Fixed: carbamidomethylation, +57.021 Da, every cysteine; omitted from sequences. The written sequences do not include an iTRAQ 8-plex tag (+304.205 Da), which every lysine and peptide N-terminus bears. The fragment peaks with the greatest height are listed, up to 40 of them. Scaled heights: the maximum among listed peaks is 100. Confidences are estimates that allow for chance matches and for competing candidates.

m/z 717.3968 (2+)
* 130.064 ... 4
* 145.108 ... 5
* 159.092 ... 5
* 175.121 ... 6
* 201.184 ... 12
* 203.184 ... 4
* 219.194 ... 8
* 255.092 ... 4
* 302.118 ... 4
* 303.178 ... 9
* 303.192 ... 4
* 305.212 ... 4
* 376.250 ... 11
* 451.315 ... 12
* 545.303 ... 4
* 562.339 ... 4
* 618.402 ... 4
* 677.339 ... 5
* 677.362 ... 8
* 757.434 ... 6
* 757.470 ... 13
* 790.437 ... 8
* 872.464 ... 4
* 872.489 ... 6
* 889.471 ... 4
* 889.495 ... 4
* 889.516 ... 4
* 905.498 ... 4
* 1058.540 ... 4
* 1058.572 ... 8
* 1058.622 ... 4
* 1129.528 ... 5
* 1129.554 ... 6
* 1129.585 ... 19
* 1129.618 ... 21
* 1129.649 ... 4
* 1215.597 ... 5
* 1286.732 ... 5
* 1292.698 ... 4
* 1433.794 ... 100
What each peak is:
m/z 175.121: y1
m/z 303.178: y2
m/z 545.303: y4
m/z 757.470: y6
m/z 872.489: y7
m/z 1058.572: y8
m/z 376.250: b1
m/z 562.339: b2
m/z 677.362: b3
m/z 790.437: b4
m/z 889.516: b5
m/z 159.092: Imm-W
Proposed sequence: AWDLVIEQR, probability 99%
Mods: only the fixed ones
Elemental formula: C58[13C]7H104N17[15N]O18
Theoretical neutral mass: 1432.7981 Da
Precursor error: -13.3 ppm
Matched intensity: 25%

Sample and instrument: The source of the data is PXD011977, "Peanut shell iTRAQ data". The sample comes from Arachis hypogaea. Recorded for this sample: run type: fraction series; material: shell; extract: high-pH reversed-phase peptide fraction; itraq channels: mixed treatment conditions. Proteins were cut into peptides with trypsin. Instrument for these spectra: TripleTOF 5600.